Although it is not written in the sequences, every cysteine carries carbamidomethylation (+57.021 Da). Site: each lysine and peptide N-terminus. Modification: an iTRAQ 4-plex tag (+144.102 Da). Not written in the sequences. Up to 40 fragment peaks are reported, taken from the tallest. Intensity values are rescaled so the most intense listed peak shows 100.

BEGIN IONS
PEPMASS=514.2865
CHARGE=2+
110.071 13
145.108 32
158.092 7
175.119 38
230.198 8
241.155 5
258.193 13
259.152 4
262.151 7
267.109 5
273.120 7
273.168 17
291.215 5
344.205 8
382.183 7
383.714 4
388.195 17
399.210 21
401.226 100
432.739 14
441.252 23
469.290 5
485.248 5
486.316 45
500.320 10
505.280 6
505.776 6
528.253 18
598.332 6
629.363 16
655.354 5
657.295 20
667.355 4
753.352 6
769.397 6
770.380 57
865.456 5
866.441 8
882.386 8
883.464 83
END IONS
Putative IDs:
1. LLEEHSR (prob. 0.98)
Modifications: only the fixed ones
Chemical formula: C41[13C]3H74N13[15N]O14
Error: +0.4 ppm
Bonds covered: 6 of 6
Peak assignments:
| m/z | ion |
|---|---|
| 110.071 | H immonium |
| 145.108 | cleaved tag |
| 158.092 | y1-NH3 |
| 175.119 | y1 |
| 230.198 | a1 |
| 258.193 | b1 |
| 262.151 | y2 |
| 382.183 | y3-NH3 |
| 383.714 | b5++ |
| 399.210 | y3 |
| 500.320 | b3 |
| 505.280 | precursor-H2O++ |
| 505.776 | precursor-NH3++ |
| 528.253 | y4 |
| 629.363 | b4 |
| 657.295 | y5 |
| 753.352 | y6-NH3 |
| 770.380 | y6 |

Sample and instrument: Sampled organism(s): Mus musculus. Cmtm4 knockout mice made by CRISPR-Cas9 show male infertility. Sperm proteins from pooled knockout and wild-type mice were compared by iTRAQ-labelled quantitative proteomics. Recorded for this sample: material: sperm; itraq mix: Cmtm4 knockout and wild type. Protein digestion was performed with trypsin. Instrument = Q Exactive.